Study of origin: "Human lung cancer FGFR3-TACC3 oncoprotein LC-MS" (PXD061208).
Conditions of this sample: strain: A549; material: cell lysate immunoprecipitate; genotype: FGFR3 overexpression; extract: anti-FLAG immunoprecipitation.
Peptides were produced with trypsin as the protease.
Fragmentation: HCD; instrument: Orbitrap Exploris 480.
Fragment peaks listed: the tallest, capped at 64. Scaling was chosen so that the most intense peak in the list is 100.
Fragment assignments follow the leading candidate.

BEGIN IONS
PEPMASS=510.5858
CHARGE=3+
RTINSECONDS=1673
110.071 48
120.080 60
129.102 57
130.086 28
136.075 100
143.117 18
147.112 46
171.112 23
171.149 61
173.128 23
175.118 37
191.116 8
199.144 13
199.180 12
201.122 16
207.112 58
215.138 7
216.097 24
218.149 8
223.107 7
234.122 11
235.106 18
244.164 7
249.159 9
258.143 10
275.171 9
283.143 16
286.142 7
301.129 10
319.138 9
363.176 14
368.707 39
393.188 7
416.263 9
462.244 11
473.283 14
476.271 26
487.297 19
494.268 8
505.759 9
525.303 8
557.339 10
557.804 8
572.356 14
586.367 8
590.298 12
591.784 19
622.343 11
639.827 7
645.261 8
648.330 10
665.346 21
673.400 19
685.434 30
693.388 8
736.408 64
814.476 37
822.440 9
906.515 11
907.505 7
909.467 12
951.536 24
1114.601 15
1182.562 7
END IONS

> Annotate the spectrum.
147.112 is y1 +K, 218.149 is y2 +A, 693.388 is y6, 822.440 is y7 +E, 909.467 is y8 +S, 505.759 is y9++ +T, 1182.562 is y11 +GD, 591.784 is y11++, 648.330 is y12++ +L, 235.106 is b2 +AY, 129.102 is y1-H2O, 130.086 is y1-NH3, 201.122 is y2-NH3, 207.112 is a2, 120.080 is imm(F), 136.075 is imm(Y)

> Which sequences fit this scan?
AYLGDTSEAKEFAK, 0.99